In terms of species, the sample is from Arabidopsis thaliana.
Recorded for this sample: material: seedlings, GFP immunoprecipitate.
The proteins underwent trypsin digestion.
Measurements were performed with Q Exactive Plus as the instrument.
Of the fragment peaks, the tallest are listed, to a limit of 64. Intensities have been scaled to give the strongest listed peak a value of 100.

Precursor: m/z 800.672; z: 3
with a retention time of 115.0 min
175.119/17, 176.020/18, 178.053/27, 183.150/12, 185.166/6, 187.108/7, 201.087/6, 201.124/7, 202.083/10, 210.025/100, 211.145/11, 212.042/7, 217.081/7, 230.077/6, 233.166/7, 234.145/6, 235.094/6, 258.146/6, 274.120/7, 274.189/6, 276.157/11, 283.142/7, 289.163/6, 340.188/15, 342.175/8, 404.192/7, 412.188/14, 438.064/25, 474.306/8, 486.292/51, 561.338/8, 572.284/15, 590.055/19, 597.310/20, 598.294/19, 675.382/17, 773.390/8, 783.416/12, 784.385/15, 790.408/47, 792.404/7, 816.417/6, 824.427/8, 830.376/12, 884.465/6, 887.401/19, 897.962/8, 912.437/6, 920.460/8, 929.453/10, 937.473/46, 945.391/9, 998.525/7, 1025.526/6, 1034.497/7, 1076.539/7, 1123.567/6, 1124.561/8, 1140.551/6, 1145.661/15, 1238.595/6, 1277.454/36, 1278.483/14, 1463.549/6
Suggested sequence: KVEEDGGDDGC(+57.02)DWFDNSSLVR [almost certain]
Modifications: carbamidomethylation on C11
Calculated mass: 2398.9972 Da
Explained intensity: 30%
Observed mass: 2398.994 Da
Residues the ladder does not order: K1-D9, G10-C11, S18-L19
Peak annotations:
175.119/17 = y1+, 176.020/18 = none, 178.053/27 = none, 183.150/12 = none, 185.166/6 = none, 187.108/7 = none, 201.087/6 = none, 201.124/7 = none, 202.083/10 = none, 210.025/100 = none, 211.145/11 = b2-NH3+, 212.042/7 = none, 217.081/7 = none, 230.077/6 = DGG internal, 233.166/7 = none, 234.145/6 = none, 235.094/6 = none, 258.146/6 = none, 274.120/7 = none, 274.189/6 = y2+, 276.157/11 = none, 283.142/7 = none, 289.163/6 = none, 340.188/15 = b3-NH3+, 342.175/8 = none, 404.192/7 = none, 412.188/14 = none, 438.064/25 = none, 474.306/8 = y4+, 486.292/51 = none, 561.338/8 = y5+, 572.284/15 = none, 590.055/19 = none, 597.310/20 = none, 598.294/19 = none, 675.382/17 = y6+, 773.390/8 = y7-NH3+, 783.416/12 = none, 784.385/15 = none, 790.408/47 = y7+, 792.404/7 = none, 816.417/6 = none, 824.427/8 = none, 830.376/12 = none, 884.465/6 = none, 887.401/19 = none, 897.962/8 = none, 912.437/6 = none, 920.460/8 = y8-NH3+, 929.453/10 = none, 937.473/46 = y8+, 945.391/9 = b9+, 998.525/7 = none, 1025.526/6 = none, 1034.497/7 = none, 1076.539/7 = none, 1123.567/6 = y9+, 1124.561/8 = y9+ M+1, 1140.551/6 = none, 1145.661/15 = none, 1238.595/6 = y10+, 1277.454/36 = b12+, 1278.483/14 = none, 1463.549/6 = b13+